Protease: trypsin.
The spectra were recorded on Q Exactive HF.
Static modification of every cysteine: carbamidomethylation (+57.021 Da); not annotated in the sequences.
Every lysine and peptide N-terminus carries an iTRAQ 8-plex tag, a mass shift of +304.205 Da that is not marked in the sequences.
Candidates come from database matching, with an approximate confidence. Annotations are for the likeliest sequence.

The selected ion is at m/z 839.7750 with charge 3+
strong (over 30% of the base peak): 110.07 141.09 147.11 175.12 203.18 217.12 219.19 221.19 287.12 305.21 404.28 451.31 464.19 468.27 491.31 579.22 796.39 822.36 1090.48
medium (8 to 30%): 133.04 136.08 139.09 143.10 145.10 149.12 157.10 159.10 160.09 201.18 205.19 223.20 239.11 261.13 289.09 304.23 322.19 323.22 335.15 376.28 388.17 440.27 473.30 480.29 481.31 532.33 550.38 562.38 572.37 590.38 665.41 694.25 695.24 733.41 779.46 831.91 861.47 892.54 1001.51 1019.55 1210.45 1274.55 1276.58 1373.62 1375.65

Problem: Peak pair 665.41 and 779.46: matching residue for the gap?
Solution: Subtraction gives 114.05, which matches the residue mass of asparagine (N) (114.04).

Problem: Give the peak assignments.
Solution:
  451.31 y1 +K
  550.38 y2 +V
  665.41 y3 +D
  779.46 y4 +N
  892.54 y5 +L
  404.28 b1 +V
  532.33 b2 +Q
  733.41 b4 +SN
  861.47 b5 +Q
  1019.55 b7 +GT
  1001.51 b7-H2O
  376.28 a1

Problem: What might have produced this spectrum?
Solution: VQSNQGTFGDDTALNDVK
Confidence in the match: very high
Lower-ranked matches: nothing close
Probably mixed in: VSVPIVSDDECR (2+, m/z 840.42): y1 175.12, y2 335.15, y3 464.19, b2 491.31, y4 579.22, b3 590.38, y5 694.25, y9 1090.48, y11 1276.58